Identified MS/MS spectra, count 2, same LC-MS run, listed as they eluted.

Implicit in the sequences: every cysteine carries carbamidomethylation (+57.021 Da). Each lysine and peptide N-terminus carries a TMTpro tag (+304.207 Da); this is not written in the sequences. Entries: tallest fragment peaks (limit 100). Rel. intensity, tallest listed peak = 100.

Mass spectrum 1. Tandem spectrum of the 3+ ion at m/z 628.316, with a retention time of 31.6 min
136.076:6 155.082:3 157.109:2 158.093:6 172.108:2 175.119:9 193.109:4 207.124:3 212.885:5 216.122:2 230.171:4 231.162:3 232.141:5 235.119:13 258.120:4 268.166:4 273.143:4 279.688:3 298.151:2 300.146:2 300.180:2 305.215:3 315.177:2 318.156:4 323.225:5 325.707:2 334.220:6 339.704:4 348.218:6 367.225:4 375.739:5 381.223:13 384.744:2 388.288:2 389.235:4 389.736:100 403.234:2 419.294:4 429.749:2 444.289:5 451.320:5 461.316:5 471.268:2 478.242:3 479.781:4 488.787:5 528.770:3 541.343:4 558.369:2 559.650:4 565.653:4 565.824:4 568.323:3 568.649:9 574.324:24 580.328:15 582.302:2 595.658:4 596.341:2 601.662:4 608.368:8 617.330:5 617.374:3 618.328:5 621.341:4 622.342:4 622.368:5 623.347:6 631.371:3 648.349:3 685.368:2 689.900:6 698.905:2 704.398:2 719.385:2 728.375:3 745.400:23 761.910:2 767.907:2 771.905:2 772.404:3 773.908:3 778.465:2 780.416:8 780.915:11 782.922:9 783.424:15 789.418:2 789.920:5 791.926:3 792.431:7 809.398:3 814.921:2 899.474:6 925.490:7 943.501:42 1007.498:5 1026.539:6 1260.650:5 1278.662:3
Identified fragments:
m/z 175.119: y1 +R
m/z 232.141: y2 +G
m/z 809.398: y7
m/z 1007.498: y9 +PT
m/z 461.316: b1 +R
m/z 231.162: b1(2+)
m/z 558.369: b2 +P
m/z 279.688: b2(2+)
m/z 348.218: b3(2+) +H
m/z 157.109: y1-18
m/z 158.093: y1-17
m/z 315.177: y3-64
m/z 648.349: y6-64
m/z 745.400: y7-64
m/z 943.501: y9-64
m/z 541.343: b2-17
m/z 339.704: b3-17(2+)
m/z 778.465: b4-98
m/z 389.736: b4-98(2+)
m/z 478.242: b5-18(2+)
m/z 488.787: b6-98(2+)
m/z 528.770: b6-18(2+)
m/z 565.824: b8-98(2+)
m/z 622.368: b9-98(2+)
m/z 595.658: prec-98(3+)
m/z 268.166: internal PGI
m/z 136.076: Imm-Y
m/z 305.215: whole tag
Match: RPHT[Phospho]PTPGIYM[Oxidation]GR
Chance of being right: 99%
Explained intensity: 44% | Organism: Mus musculus | Residues the ladder does not order: P5-T6, P7-M11

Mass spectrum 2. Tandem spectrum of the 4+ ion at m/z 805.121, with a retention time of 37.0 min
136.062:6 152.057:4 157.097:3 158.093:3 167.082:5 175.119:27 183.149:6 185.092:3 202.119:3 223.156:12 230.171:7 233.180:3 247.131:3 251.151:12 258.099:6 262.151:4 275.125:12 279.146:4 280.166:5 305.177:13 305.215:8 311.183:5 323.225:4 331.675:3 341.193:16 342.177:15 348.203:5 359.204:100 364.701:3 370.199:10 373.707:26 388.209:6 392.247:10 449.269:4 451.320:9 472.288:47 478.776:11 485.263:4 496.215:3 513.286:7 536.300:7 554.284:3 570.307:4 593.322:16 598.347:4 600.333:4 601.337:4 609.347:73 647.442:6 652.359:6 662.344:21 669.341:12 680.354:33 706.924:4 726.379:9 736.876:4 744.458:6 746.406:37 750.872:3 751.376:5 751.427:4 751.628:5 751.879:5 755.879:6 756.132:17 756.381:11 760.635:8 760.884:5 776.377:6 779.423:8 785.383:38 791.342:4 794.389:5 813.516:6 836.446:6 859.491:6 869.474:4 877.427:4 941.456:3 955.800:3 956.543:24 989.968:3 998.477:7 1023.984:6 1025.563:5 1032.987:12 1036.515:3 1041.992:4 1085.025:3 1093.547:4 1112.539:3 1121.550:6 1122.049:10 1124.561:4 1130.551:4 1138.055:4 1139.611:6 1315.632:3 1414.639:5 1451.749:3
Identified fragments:
m/z 175.119: y1 +R
m/z 262.151: y2 +S
m/z 359.204: y3 +P
m/z 472.288: y4 +I
m/z 609.347: y5 +H
m/z 305.177: y5(2+)
m/z 746.406: y6 +H
m/z 373.707: y6(2+)
m/z 859.491: y7 +I
m/z 956.543: y8 +P
m/z 478.776: y8(2+)
m/z 392.247: b1 +S
m/z 449.269: b2 +G
m/z 536.300: b3 +S
m/z 593.322: b4 +G
m/z 680.354: b5 +S
m/z 779.423: b6 +V
m/z 836.446: b7 +G
m/z 669.341: b12(2+)
m/z 750.872: b13(2+) +Y
m/z 158.093: y1-17
m/z 341.193: y3-18
m/z 342.177: y3-17
m/z 364.701: y6-18(2+)
m/z 1025.563: y9-98
m/z 513.286: y9-98(2+)
m/z 1139.611: y10-98
m/z 570.307: y10-98(2+)
m/z 1451.749: y13-98
m/z 726.379: y13-98(2+)
m/z 662.344: b5-18
m/z 785.383: b14-98(2+)
m/z 877.427: b16-98(2+)
m/z 941.456: b17-98(2+)
m/z 998.477: b18-98(2+)
m/z 652.359: a5
m/z 751.427: a6
m/z 157.097: internal VG
m/z 167.082: internal PS-18
m/z 185.092: internal PS
m/z 223.156: internal IH-28
m/z 247.131: internal HH-28
m/z 251.151: internal IH
m/z 275.125: internal HH
m/z 348.203: internal PIH
m/z 388.209: internal IHH
m/z 485.263: internal PIHH
m/z 598.347: internal PIHHI
m/z 305.215: whole tag
m/z 751.376: b13(2+) isotope
m/z 751.879: b13(2+) 2nd isotope
Match: SGSGSVGNGSSRYS[Phospho]PSQNS[Phospho]PIHHIPSR picked at isotope +1
Chance of being right: 98%
Explained intensity: 73% | Organism: Mus musculus | Residues the ladder does not order: N8-R12, S14-S19

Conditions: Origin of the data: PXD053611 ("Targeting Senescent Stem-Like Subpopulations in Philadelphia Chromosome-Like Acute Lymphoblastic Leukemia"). The sample was taken from Mus musculus. Sample conditions: run type: fraction series; material: leukemia cells from xenograft; health: CRLF2-rearranged Ph-like B-cell acute lymphoblastic leukemia; treatment: ruxolitinib in vivo; extract: TiO2 phosphopeptide enrichment; mixed channels: ruxolitinib 0, 3, 7, 28, 56 days in two xenograft models; fraction: 13. Enzyme: trypsin. Mass spectrometer Q Exactive HF, fragmentation HCD.